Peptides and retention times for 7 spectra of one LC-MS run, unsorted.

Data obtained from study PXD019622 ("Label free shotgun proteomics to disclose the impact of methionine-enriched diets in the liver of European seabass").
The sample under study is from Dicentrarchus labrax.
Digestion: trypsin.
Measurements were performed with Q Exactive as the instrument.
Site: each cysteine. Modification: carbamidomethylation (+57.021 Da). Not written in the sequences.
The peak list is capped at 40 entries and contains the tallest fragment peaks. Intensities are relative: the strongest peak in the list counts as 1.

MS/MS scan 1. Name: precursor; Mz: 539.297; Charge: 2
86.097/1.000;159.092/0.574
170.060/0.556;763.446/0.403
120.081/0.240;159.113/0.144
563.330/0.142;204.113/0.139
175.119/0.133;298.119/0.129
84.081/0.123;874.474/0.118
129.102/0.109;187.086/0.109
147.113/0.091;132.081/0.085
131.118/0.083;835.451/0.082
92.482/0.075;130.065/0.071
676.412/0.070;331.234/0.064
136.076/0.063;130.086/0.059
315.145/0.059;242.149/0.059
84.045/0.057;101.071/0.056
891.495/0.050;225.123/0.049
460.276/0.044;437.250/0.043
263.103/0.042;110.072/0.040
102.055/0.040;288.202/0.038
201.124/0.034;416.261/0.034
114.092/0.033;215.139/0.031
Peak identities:
| m/z | ion |
|---|---|
| 175.12 | y1 +R |
| 288.20 | y2 +L |
| 416.26 | y3 +Q |
| 563.33 | y4 +F |
| 676.41 | y5 +I |
| 763.45 | y6 +S |
| 891.50 | y7 +Q |
| 315.15 | b2 +WQ |
| 874.47 | y7-NH3 |
| 437.25 | y7-H2O^2 |
| 298.12 | b2-NH3 |
| 201.12 | int(SI) |
| 242.15 | int(QL) |
| 84.05 | Imm-Q-NH3 |
| 86.10 | Imm-L/I |
| 101.07 | Imm-Q |
| 120.08 | Imm-F |
| 159.09 | Imm-W |
Match: WQSIFQLR [firm]
RT: 104.0 min

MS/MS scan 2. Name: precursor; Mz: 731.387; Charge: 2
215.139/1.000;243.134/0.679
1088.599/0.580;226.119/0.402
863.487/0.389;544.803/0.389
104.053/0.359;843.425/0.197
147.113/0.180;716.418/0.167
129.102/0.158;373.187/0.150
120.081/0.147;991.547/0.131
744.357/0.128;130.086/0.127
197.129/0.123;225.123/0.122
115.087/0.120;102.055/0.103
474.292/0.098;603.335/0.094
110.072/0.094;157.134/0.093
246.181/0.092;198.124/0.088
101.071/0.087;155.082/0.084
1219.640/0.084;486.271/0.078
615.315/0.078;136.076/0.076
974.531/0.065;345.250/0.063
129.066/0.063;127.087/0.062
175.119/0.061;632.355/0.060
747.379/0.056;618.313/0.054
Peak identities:
| m/z | ion |
|---|---|
| 147.11 | y1 +K |
| 246.18 | y2 +V |
| 345.25 | y3 +V |
| 474.29 | y4 +E |
| 603.34 | y5 +E |
| 716.42 | y6 +L |
| 863.49 | y7 +F |
| 991.55 | y8 +Q |
| 1088.60 | y9 +P |
| 544.80 | y9^2 |
| 1219.64 | y10 +M |
| 243.13 | b2 +EI |
| 129.10 | y1-H2O |
| 130.09 | y1-NH3 |
| 225.12 | b2-H2O |
| 102.06 | a1 |
| 215.14 | a2 |
| 198.12 | int(PQ-CO) |
| 226.12 | int(PQ) |
| 373.19 | int(PQF) |
| 486.27 | int(PQFL) |
| 615.32 | int(PQFLE) |
| 744.36 | int(PQFLEE) |
| 101.07 | Imm-Q |
| 104.05 | Imm-M |
| 120.08 | Imm-F |
Match: EIMPQFLEEVVK [firm]
RT: 130.2 min

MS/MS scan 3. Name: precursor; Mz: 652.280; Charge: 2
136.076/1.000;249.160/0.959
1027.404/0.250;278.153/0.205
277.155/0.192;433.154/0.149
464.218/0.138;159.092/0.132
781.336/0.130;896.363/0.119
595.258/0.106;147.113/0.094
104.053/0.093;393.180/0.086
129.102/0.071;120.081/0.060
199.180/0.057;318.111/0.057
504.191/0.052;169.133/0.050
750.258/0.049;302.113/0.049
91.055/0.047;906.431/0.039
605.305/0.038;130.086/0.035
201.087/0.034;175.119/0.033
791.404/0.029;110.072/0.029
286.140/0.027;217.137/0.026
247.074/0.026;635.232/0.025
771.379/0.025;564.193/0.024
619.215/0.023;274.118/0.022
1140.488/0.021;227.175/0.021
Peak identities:
| m/z | ion |
|---|---|
| 147.11 | y1 +K |
| 278.15 | y2 +M |
| 393.18 | y3 +D |
| 464.22 | y4 +A |
| 595.26 | y5 +M |
| 781.34 | y6 +W |
| 896.36 | y7 +D |
| 1027.40 | y8 +M |
| 1140.49 | y9 +I |
| 277.16 | b2 +YI |
| 129.10 | y1-H2O |
| 130.09 | y1-NH3 |
| 249.16 | a2 |
| 247.07 | int(MD) |
| 274.12 | int(DW-CO) |
| 302.11 | int(DW) |
| 318.11 | int(MAD) |
| 433.15 | int(MDW) |
| 504.19 | int(DWMA) |
| 564.19 | int(MDWM) |
| 104.05 | Imm-M |
| 136.08 | Imm-Y |
| 159.09 | Imm-W |
Match: YIMDWMADMK [firm]
RT: 123.1 min

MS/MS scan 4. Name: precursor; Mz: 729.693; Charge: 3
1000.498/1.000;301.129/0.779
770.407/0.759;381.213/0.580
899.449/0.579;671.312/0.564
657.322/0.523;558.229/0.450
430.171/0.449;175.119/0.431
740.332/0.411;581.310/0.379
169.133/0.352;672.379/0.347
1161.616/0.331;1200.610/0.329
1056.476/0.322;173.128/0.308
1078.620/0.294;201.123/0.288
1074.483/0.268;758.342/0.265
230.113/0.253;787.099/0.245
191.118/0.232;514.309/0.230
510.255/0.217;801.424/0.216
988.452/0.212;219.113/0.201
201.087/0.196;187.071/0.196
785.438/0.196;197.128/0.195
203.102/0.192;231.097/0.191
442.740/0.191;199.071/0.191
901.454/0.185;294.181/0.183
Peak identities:
| m/z | ion |
|---|---|
| 294.18 | y2 +FK |
| 381.21 | y3 +S |
| 510.26 | y4 +E |
| 657.32 | y5 +F |
| 770.41 | y6 +L |
| 899.45 | y7 +E |
| 1000.50 | y8 +T |
| 1200.61 | y10 +SL |
| 301.13 | b2 +YH |
| 430.17 | b3 +E |
| 558.23 | b4 +Q |
| 671.31 | b5 +L |
| 758.34 | b6 +S |
| 1074.48 | b9 +TQS |
| 740.33 | b6-H2O |
| 1056.48 | b9-H2O |
| 173.13 | int(LS-CO) |
| 201.12 | int(LS) |
| 203.10 | int(TE-CO) |
| 230.11 | int(TQ) |
| 231.10 | int(TE) |
Match: YHEQLSTQSLTELFESFK [firm]
RT: 136.2 min

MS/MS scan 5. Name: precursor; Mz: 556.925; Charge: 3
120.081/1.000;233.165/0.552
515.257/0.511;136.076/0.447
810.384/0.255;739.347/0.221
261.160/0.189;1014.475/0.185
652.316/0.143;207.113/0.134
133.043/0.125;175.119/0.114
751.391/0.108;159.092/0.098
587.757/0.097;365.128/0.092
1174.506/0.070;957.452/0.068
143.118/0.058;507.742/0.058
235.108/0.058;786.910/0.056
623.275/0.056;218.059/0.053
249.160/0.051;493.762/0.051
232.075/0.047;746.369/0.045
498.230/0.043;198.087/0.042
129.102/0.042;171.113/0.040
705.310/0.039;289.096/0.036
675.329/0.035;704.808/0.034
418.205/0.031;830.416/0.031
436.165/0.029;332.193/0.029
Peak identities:
| m/z | ion |
|---|---|
| 175.12 | y1 +R |
| 418.21 | y3 +NE |
| 515.26 | y4 +P |
| 652.32 | y5 +H |
| 739.35 | y6 +S |
| 810.38 | y7 +A |
| 957.45 | y8 +F |
| 1014.48 | y9 +G |
| 507.74 | y9^2 |
| 1174.51 | y10 +C |
| 587.76 | y10^2 |
| 623.28 | y11^2 +A |
| 704.81 | y12^2 +Y |
| 261.16 | b2 +FL |
| 498.23 | y4-NH3 |
| 233.17 | a2 |
| 207.11 | int(YA-CO) |
| 218.06 | int(CG) |
| 232.08 | int(AC) |
| 235.11 | int(YA) |
| 289.10 | int(ACG) |
| 365.13 | int(CGF) |
| 436.17 | int(ACGF) |
| 120.08 | Imm-F |
| 133.04 | Imm-C(cam) |
| 136.08 | Imm-Y |
| 705.31 | y12^2+i |
Match: FLYACGFASHPNER [firm]
RT: 55.7 min

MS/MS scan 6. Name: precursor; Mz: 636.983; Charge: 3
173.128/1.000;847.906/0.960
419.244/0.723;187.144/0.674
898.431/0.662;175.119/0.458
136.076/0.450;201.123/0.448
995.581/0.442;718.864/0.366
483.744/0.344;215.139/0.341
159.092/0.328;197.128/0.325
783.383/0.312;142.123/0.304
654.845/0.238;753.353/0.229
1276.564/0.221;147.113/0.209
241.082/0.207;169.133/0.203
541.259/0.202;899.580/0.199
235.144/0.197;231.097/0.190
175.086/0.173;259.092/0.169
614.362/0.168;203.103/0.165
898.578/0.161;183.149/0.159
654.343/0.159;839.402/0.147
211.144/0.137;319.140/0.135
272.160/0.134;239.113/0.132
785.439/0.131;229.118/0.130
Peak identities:
| m/z | ion |
|---|---|
| 175.12 | y1 +R |
| 419.24 | y3 +ML |
| 483.74 | y7^2 |
| 541.26 | y8^2 +D |
| 654.34 | y10^2 +LL |
| 718.86 | y11^2 +E |
| 783.38 | y12^2 +E |
| 847.91 | y13^2 +E |
| 898.43 | y14^2 +T |
| 215.14 | b2 +LT |
| 197.13 | b2-H2O |
| 187.14 | a2 |
| 201.12 | int(LD-CO) |
| 203.10 | int(TE-CO) |
| 229.12 | int(LD) |
| 231.10 | int(TE) |
| 241.08 | int(EE-H2O) |
| 259.09 | int(EE) |
| 654.85 | y10^2+i |
Match: LTEEELLDREFDMLR [firm]
RT: 123.2 min

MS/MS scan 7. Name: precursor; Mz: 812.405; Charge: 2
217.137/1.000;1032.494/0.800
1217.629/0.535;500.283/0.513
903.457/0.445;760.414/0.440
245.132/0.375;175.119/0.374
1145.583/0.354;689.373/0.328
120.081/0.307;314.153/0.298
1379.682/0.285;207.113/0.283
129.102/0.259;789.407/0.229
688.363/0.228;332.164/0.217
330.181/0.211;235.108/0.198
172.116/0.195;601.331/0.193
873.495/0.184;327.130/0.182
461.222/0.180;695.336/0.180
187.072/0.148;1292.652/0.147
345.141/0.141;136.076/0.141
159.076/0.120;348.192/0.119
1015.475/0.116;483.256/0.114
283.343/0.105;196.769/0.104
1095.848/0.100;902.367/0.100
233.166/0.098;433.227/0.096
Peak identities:
| m/z | ion |
|---|---|
| 175.12 | y1 +R |
| 500.28 | y4 +PVE |
| 601.33 | y5 +T |
| 688.36 | y6 +S |
| 789.41 | y7 +T |
| 903.46 | y8 +N |
| 1032.49 | y9 +E |
| 1145.58 | y10 +I |
| 1292.65 | y11 +F |
| 1379.68 | y12 +S |
| 245.13 | b2 +MI |
| 332.16 | b3 +S |
| 483.26 | y4-NH3 |
| 1015.48 | y9-NH3 |
| 314.15 | b3-H2O |
| 461.22 | b4-H2O |
| 217.14 | a2 |
| 207.11 | int(SF-CO) |
| 235.11 | int(SF) |
| 327.13 | int(ENT-H2O) |
| 330.18 | int(ISF-H2O) |
| 345.14 | int(ENT) |
| 348.19 | int(ISF) |
| 120.08 | Imm-F |
Match: MISFIENTSTPVER [firm]
RT: 87.0 min